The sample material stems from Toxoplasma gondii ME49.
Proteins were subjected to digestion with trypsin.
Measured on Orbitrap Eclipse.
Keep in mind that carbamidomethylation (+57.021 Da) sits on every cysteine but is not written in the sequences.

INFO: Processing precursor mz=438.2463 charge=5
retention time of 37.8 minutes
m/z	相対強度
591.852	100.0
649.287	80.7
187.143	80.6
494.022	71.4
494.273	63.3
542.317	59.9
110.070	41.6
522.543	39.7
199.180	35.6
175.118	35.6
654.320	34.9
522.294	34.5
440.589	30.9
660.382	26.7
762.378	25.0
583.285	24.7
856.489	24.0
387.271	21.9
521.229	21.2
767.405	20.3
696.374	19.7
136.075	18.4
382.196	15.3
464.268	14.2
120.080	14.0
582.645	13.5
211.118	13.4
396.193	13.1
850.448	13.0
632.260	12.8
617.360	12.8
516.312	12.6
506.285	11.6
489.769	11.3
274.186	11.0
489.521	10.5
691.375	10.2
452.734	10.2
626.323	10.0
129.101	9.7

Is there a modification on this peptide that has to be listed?
No, none to report.

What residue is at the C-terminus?
Arginine (R).

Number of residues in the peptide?
20 residues.

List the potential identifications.
1. TLARPEEAHVARPAATELVR: very strong

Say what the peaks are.
immonium H (110.070), y1 (175.118), a2 (187.143), y2 (274.186), y3 (387.271), y12+++ (440.589), y13+++ (464.268), y4 (516.312), y10++ (542.317), y16+++ (582.645), y11++ (591.852), y5 (617.360), y12++ (660.382), b8-H2O (850.448), y8 (856.489)

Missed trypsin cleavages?
Missed sites: 0.

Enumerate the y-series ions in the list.
y1, y2, y3, y4, y5, y8, y10, y11, y12, y13 and y16.

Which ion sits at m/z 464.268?
Peak m/z 464.268 -> y13+++: the last 13 residues (AHVARPAATELVR), charge 3+.

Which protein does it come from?
Transmembrane protein (TGME49_311230, A0A125YPQ0), residues 4551 to 4570.